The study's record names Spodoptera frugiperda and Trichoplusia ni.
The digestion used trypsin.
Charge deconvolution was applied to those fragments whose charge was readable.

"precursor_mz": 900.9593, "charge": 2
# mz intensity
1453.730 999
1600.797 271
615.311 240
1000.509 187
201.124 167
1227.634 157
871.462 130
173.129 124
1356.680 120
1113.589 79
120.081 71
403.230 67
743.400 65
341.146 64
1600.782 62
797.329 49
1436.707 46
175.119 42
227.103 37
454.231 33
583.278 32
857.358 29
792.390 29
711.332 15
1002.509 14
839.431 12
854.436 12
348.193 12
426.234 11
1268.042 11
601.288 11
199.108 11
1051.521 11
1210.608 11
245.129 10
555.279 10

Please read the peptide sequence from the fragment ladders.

The neutral mass is 1799.904 Da for the 2+ precursor at m/z 900.9593.

y series, reading in from the C-terminus, initial value water plus a proton (19.018):
y1 175.119: +156.101 = R
y3 403.230: +228.111 = possibly D + L/I, or E + V, or M + P (order not shown)
y5 615.311: +212.081 = possibly D + P (order not shown)
y6 743.400: +128.089 = K
y7 871.462: +128.062 = Q
y8 1000.509: +129.047 = E
y9 1113.589: +113.080 = L/I
y10 1227.634: +114.045 = N
y11 1356.680: +129.046 = E
y12 1453.730: +97.050 = P
y13 1600.797: +147.067 = F
Whole peptide (MH+) minus the last y ion: 200.11 = possibly L/I + S, or T + V (order not shown)

The b series goes from the N-terminus, and its starting value is a proton (1.007):
b2 201.124: +200.117 = possibly L/I + S, or T + V (order not shown)
b3 348.193: +147.069 = F

Sequence with mass gaps: [gap 200.117]FPENLEQK[gap 212.081][gap 228.111]R. L stands for leucine or isoleucine, which have the same mass.

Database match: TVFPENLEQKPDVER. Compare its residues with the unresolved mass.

TV weighs 200.116, for the gap of 200.117.
PD weighs 212.080, for the gap of 212.081.
VE weighs 228.111, for the gap of 228.111.
Peptide mass: 1799.905 Da (calculated).

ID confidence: 99%
Marked peaks:
y12: 1453.73
y13: 1600.80
y5: 615.31
y8: 1000.51
b2: 201.12
y10: 1227.63
y7: 871.46
a2: 173.13
y11: 1356.68
y9: 1113.59
F immonium: 120.08
y3: 403.23
y6: 743.40
internal PEN: 341.15
y12-17: 1436.71
y1: 175.12
internal PE: 227.10
internal PENL: 454.23
y13-17^2: 792.39
internal PENLEQ: 711.33
y7-17: 854.44
b3: 348.19
internal PE-28: 199.11
y10-17: 1210.61
internal FP: 245.13